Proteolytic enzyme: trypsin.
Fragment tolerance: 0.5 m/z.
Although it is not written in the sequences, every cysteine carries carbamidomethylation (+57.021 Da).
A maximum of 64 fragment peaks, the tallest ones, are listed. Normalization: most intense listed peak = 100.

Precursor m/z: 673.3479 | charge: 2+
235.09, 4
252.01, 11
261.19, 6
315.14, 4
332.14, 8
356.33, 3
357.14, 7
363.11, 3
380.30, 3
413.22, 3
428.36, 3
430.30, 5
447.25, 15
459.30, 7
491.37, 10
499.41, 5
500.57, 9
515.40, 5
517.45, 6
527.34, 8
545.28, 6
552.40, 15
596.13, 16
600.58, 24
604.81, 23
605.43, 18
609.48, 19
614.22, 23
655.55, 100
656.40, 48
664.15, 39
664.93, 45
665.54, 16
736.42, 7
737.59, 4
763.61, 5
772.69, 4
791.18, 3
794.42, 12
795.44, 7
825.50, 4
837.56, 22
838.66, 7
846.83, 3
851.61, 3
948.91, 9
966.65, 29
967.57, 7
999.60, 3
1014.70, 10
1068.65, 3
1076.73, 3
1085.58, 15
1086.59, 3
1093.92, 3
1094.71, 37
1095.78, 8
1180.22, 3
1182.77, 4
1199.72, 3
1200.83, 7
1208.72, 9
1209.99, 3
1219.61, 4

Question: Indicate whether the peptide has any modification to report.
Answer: No reportable modification.

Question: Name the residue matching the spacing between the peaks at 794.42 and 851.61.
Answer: gap=57.19; residue=glycine (G); residue mass=57.02

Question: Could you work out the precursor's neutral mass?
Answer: The calculation (m/z − 1.00728) × 2 returns 1344.681 Da.

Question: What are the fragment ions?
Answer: y2 at 261.19 | y5 at 552.40 | y6 at 665.54 | y7 at 736.42 | y8 at 837.56 | y9 at 966.65 | y10 at 1094.71 | y11 at 1208.72 | y11(2+) at 604.81 | b2 at 252.01 | b3 at 380.30 | b7 at 794.42 | b8 at 851.61 | b9 at 1014.70 | b10 at 1085.58 | b11 at 1199.72 | b11(2+) at 600.58 | y10-H2O at 1076.73 | y11-H2O(2+) at 596.13 | b2-NH3 at 235.09 | b4-H2O at 491.37 | b10-NH3 at 1068.65 | b11-NH3 at 1182.77 | precursor-H2O(2+) at 664.15 | y7 M+1 at 737.59 | b7 M+1 at 795.44 | y8 M+1 at 838.66 | y9 M+1 at 967.57 | b10 M+1 at 1086.59 | y10 M+1 at 1095.78

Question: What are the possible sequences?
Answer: HNKETALGYANK
Confidence in the match: 99%